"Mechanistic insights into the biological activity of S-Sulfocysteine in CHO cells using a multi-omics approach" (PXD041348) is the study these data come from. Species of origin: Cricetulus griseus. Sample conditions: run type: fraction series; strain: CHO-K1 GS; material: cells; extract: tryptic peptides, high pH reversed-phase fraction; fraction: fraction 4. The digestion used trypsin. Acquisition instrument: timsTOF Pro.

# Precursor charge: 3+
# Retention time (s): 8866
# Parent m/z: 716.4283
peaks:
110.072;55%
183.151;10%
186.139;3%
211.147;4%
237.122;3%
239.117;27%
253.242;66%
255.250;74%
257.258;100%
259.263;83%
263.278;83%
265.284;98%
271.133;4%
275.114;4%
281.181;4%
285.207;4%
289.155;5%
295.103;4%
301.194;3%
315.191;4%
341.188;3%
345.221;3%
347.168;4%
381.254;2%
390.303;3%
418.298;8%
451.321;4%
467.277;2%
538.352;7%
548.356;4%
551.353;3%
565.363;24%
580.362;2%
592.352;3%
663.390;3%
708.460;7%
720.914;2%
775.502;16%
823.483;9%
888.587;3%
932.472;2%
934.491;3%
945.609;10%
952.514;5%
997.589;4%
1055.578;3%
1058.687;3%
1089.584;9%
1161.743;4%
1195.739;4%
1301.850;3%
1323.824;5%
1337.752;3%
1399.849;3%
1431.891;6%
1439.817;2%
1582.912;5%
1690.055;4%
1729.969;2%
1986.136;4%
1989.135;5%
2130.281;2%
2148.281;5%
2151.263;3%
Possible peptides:
1) (+304.21)-IFPLLGLHEDGLSK(+304.21), almost certain
Matched intensity: 20%; Protein's organism: Cricetulus griseus; Order not shown by the fragments: P3-L4, G11-L12
What each peak is: 110.07 [imm. H], 390.30 [a1+], 418.30 [b1+], 451.32 [y1+], 538.35 [y2+], 565.36 [b2+], 708.46 [y4+], 775.50 [b4+], 823.48 [y5+], 888.59 [b5+], 945.61 [b6+], 1058.69 [b7+], 1089.58 [y7+], 1195.74 [b8+], 1439.82 [b10+], 1582.91 [y12+], 1729.97 [y13+]